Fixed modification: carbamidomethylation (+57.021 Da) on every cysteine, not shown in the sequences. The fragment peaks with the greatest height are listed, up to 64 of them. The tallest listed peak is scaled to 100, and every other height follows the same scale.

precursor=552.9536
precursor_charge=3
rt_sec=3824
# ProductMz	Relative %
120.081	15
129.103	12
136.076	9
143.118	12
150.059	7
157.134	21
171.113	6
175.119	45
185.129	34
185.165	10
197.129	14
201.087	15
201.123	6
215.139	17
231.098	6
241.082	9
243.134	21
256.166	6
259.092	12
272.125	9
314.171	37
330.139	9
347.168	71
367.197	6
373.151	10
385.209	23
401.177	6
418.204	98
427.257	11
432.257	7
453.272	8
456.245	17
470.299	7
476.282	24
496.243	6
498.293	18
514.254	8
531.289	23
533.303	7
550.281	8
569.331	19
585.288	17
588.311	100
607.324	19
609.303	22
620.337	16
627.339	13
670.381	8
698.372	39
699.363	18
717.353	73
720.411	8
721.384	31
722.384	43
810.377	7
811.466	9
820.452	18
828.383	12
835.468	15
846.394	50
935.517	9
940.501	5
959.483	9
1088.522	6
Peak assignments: 143.118 is int(GL-28), 157.134 is a2, 171.113 is int(GL), 175.119 is y1, 185.129 is b2, 201.087 is int(AE), 215.139 is int(EL-28), 231.098 is int(EE-28), 241.082 is int(EE-18), 243.134 is int(EL), 256.166 is int(LAA), 259.092 is int(EE), 272.125 is int(AAE), 314.171 is b3, 330.139 is y3-17, 347.168 is y3, 385.209 is int(AELA), 401.177 is y4-17, 418.204 is y4, 427.257 is b4, 470.299 is a5, 498.293 is b5, 531.289 is y5, 569.331 is b6, 588.311 is y6, 670.381 is a7, 698.372 is b7, 717.353 is y7, 828.383 is y8-18, 846.394 is y8, 940.501 is b9, 959.483 is y9, 1088.522 is y10
Putative IDs:
#1 LAELAAEIEEGLAGDR, probability 99%
Calculated mass: 1655.8366 Da
Mass error: +1.4 ppm
Cleavages seen: 13 of 15
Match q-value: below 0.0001
From protein: Type I-F CRISPR-associated protein Csy3 (csy3, A0A6L9JLR9)
Residues: 188-203
Protein's organism: Photorhabdus laumondii
Measured neutral mass: 1655.839 Da
Residues the ladder does not order: L1-A2, G14-D15

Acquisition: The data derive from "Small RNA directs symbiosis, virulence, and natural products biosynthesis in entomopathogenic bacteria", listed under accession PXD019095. Organism of origin: Photorhabdus laumondii. Cleaved with trypsin. The instrument used was Q Exactive.